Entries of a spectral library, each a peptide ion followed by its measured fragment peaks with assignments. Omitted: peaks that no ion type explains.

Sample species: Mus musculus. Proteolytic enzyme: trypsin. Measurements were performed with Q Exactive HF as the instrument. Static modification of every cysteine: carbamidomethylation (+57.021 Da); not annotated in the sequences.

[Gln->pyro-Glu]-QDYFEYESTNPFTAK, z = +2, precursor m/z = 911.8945
- (102.055 3%) [immonium E]
- (120.081 100%) [immonium F]
- (129.102 9%) [y1-H2O]
- (130.086 4%) [y1-NH3]
- (136.076 32%) [immonium Y]
- (147.113 13%) [y1]
- (201.123 3%) [y2-NH3]
- (218.150 11%) [y2]
- (265.118 3%) [EY-CO internal]
- (277.118 41%) [FE internal]
- (293.113 7%) [EY internal]
- (319.199 14%) [y3]
- (362.134 7%) [a3]
- (390.130 17%) [b3]
- (440.180 4%) [YFE internal]
- (509.199 16%) [a4]
- (537.197 24%) [b4]
- (563.317 30%) [y5]
- (666.241 16%) [b5]
- (677.358 12%) [y6]
- (778.407 14%) [y7]
- (865.440 30%) [y8]
- (994.487 24%) [y9]
- (1157.543 25%) [y10]
Confidence: confident, 99%